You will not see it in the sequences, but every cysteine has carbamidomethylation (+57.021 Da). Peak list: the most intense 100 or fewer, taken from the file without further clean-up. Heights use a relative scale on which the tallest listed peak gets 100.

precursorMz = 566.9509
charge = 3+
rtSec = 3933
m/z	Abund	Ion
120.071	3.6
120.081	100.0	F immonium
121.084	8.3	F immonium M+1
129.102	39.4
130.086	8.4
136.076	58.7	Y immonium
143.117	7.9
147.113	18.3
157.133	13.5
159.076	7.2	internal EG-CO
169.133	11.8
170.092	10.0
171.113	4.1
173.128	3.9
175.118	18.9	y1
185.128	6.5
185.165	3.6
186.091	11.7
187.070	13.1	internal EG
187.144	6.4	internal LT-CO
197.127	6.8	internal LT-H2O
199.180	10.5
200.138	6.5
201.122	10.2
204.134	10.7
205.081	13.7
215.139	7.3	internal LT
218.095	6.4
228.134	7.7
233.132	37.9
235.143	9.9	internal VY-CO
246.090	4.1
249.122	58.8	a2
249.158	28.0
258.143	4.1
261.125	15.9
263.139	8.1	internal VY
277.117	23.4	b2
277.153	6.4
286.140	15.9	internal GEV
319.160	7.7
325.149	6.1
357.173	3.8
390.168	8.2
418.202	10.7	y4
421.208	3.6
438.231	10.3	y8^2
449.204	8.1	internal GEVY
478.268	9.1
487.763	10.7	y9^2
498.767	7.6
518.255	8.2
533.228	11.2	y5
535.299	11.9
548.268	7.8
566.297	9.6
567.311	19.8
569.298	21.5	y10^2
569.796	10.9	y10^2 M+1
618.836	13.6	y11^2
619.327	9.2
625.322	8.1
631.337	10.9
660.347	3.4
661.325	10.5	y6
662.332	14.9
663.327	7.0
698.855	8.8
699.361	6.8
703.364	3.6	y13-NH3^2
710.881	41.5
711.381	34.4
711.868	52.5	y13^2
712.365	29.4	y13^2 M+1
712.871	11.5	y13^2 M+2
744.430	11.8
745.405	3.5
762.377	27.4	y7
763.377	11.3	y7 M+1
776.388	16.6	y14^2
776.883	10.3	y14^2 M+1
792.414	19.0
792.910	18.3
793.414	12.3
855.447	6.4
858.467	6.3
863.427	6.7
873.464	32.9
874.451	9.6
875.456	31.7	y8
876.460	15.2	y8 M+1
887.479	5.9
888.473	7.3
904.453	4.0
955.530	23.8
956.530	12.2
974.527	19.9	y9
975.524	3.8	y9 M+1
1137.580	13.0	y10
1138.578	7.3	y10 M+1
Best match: FEGEVYVLTKDEGGR
Probability correct: 99%
Alternatives: none
PTMs: none
Molecular formula: C75H115N19O26
Calculated monoisotopic mass: 1697.8261 Da
Error: +2.8 ppm
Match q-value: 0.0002
Order taken from the database: G3-E4, E12-G14

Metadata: The enzyme used for digestion was trypsin.